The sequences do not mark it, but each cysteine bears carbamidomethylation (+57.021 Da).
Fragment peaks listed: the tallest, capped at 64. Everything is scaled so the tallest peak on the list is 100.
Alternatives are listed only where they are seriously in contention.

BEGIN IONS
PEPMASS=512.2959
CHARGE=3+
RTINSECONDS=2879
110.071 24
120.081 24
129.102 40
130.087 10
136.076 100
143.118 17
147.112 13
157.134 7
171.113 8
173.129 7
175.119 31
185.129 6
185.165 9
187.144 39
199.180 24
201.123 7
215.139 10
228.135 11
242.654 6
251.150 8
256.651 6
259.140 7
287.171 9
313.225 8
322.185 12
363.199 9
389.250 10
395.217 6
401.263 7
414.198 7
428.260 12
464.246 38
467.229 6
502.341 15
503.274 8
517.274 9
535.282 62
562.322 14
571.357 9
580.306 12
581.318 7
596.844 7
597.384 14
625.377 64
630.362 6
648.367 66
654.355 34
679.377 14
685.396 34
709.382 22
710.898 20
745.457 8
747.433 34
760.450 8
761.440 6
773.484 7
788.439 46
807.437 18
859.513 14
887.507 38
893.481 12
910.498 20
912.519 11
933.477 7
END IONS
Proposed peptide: RINQIYVIATSTR
Conf.: very high, 99%
Modified residues: none
Chemical formula: C67H115N21O20
Theoretical neutral mass: 1533.8627 Da
Precursor mass error: +2.0 ppm
Explained intensity: 50%
Protein's organism: Nasonia vitripennis
Measured neutral mass: 1533.866 Da
Order not shown by the fragments: R1-Q4
Peaks accounted for:
imm Y	136.076
int. IA-28	157.134
y1	175.119
int. IA	185.129
int. IN	228.135
b4^2	256.651
y2-17	259.140
y3	363.199
y4	464.246
y5-18	517.274
y5	535.282
a5	597.384
b5	625.377
b11^2	630.362
y6	648.367
y7	747.433
a6	760.450
b6	788.439
a7	859.513
b7	887.507
y8	910.498

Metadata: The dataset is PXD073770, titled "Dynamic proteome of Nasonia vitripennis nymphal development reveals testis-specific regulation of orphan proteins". The sample was taken from Nasonia vitripennis. Proteolysis: trypsin. Measured on Q Exactive HF.